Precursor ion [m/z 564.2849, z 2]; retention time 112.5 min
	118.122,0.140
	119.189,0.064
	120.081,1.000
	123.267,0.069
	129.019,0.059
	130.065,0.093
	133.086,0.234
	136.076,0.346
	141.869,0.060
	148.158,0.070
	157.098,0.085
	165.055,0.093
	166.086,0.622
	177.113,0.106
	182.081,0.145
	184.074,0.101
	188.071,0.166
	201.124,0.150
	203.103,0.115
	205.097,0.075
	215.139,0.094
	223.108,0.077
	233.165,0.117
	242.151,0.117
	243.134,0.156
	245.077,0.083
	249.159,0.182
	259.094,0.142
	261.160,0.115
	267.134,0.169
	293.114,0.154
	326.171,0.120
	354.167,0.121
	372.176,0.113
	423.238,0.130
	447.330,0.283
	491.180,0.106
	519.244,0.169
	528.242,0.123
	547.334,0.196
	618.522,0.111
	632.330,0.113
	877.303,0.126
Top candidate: EELFLQTTF
Assignment confidence: firm, 99%
Modified residues: none
Elemental formula: C53H78N10O17
Precursor mass error: +0.5 ppm
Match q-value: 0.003
Protein: Serine-protein kinase ATM (ATM, Q13315)
Protein positions: 649-657
Species: Homo sapiens
Residues whose order the peaks leave open: Q6-T7
Matched peaks: 120.081 is imm F; 166.086 is y(1)+; 259.094 is b(2)+; 267.134 is y(2)+; 354.167 is b(3)-H2O+; 372.176 is b(3)+; 519.244 is b(4)+; 632.330 is b(5)+

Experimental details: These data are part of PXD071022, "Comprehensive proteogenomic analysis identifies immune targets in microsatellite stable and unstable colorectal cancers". Derived from Homo sapiens. Sample details: material: primary tumor tissue (large intestine); clinical group: colorectal adenocarcinoma; extract: HLA class I peptides (W6/32 immunoprecipitation). Proteolytic digestion was not part of the sample preparation. Instrument: Orbitrap Ascend.